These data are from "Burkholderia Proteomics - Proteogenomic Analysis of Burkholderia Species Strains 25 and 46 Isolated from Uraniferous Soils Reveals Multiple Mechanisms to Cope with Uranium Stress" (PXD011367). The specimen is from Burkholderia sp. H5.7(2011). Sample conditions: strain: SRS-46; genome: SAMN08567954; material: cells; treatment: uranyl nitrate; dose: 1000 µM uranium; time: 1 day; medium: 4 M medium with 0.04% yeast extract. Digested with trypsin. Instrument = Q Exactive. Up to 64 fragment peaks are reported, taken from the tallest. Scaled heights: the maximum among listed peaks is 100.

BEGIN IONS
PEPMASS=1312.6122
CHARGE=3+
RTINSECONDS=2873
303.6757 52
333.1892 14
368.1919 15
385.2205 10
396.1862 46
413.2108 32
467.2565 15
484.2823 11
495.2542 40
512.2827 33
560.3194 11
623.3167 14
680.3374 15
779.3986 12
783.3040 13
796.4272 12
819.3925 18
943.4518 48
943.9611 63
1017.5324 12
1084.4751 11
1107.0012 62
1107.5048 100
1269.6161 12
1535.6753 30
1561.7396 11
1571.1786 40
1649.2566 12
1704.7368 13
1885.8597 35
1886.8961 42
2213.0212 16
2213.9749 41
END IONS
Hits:
* VAAGNVQGVAGVNDDDLQPDDPEVQYHDVVSGDNLWK	probable
Modified residues: none
Formula: C169H255N47O62
Cleavages seen: 10 of 36
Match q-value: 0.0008
Precursor neutral mass: 3934.815 Da
Ions assigned:
y2: 333.1892
a5: 385.2205
b5-NH3: 396.1862
b5: 413.2108
a6: 484.2823
b6-NH3: 495.2542
b6: 512.2827
y4: 560.3194
b7-NH3: 623.3167
b8-NH3: 680.3374
b9-NH3: 779.3986
b9: 796.4272
y7: 819.3925
y16^2+: 943.4518
y16^2+ isotope: 943.9611
y9: 1017.5324
y19^2+: 1107.0012
y19^2+ isotope: 1107.5048
y11: 1269.6161
y19: 2213.0212